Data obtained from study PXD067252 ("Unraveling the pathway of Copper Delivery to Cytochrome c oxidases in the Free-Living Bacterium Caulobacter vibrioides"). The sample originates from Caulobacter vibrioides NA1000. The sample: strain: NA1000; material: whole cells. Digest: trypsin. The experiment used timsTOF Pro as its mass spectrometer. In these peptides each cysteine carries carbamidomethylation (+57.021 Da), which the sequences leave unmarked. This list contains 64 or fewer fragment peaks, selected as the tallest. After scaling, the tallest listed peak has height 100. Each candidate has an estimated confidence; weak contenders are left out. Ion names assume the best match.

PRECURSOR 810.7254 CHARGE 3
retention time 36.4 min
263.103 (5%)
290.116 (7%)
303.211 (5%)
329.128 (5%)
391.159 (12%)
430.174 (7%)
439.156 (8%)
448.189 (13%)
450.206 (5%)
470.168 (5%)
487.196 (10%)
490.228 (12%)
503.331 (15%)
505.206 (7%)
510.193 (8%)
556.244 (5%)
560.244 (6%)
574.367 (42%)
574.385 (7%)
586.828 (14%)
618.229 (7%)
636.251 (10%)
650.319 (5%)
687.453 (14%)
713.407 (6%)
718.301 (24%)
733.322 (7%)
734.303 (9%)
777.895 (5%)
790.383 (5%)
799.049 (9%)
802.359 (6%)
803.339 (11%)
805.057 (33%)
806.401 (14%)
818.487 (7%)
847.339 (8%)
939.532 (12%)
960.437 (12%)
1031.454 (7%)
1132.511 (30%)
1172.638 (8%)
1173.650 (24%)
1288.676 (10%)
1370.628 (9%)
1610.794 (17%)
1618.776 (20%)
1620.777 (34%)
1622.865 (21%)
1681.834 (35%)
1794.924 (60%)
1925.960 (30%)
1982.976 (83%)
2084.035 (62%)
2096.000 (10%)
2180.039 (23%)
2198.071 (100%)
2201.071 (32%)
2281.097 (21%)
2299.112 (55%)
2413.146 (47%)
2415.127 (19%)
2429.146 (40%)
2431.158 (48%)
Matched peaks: 2198.071 = y20 | 1982.976 = y18 | 2084.035 = y19 | 1794.924 = y16 | 2299.112 = y21 | 574.367 = y5 | 1681.834 = y15 | 805.057 = parent-NH3+++ | 1925.960 = y17 | 2180.039 = y20-H2O | 2281.097 = y21-H2O | 1610.794 = y14 | 503.331 = y4 | 586.828 = y10++ | 687.453 = y6 | 448.189 = b4 | 803.339 = b8-NH3 | 487.196 = b5-H2O | 636.251 = b6 | 1172.638 = y10 | 439.156 = GEHD internal | 430.174 = b4-H2O | 290.116 = TGM internal | 818.487 = y7 | 505.206 = b5 | 618.229 = b6-H2O | 733.322 = b14-H2O++ | 802.359 = b8-H2O | 329.128 = b3-H2O | 303.211 = y2
Putative peptide: MTNTGMLAGEHDPQEMIASLKR
P(correct): 99%
Mods: none | Elemental formula: C100H168N30O34S3 | Theoretical neutral mass: 2429.1501 Da | Precursor error: +1.7 ppm | Intensity explained: 58% | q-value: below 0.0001 | From protein: Zn-dependent protease TldD (CCNA_03522, A0A0H3CDI5) | Position in protein: 359-380 | Species: Caulobacter vibrioides | Measured neutral mass: 2429.154 Da | Order not fixed by the main ion series: G9-D12, P13-E15, S19-L20, K21-R22
Probable co-eluting peptide: DFGAVTALEPDDESR (2+, m/z 811.37): 263.103 = b2 | 391.159 = b4 | 490.228 = b5 | 718.301 = y6 | 847.339 = y7 | 1132.511 = y10